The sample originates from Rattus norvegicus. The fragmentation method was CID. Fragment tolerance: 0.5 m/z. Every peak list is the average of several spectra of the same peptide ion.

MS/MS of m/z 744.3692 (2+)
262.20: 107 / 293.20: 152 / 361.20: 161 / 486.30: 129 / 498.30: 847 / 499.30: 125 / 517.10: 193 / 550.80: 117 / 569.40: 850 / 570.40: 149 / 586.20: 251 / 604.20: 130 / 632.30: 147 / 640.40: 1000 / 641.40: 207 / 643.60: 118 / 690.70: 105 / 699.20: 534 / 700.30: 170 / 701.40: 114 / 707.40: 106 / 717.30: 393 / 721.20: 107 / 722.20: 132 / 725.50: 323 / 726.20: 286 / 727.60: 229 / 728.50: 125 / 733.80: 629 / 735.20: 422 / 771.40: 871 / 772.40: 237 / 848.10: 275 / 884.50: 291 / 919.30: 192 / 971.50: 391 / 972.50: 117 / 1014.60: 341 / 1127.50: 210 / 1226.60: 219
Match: Q(-17.03)LYESLMAAHVSR
Assignment confidence: very strong
Modifications: cyclisation to pyroglutamate on Q1
Calculated monoisotopic mass: 1486.7238 Da
Fragment annotation: y2 at 262.20, y3 at 361.20, y9++ at 486.30, y4 at 498.30, b4 at 517.10, y10++ at 550.80, y5 at 569.40, y5 iso1 at 570.40, b5-H2O at 586.20, b5 at 604.20, y11++ at 632.30, y6 at 640.40, y6 iso1 at 641.40, b6 at 717.30, p-H2O++ at 735.20, y7 at 771.40, y7 iso1 at 772.40, y8 at 884.50, b8 at 919.30, y9 at 971.50, y9 iso1 at 972.50, b10 at 1127.50, b11 at 1226.60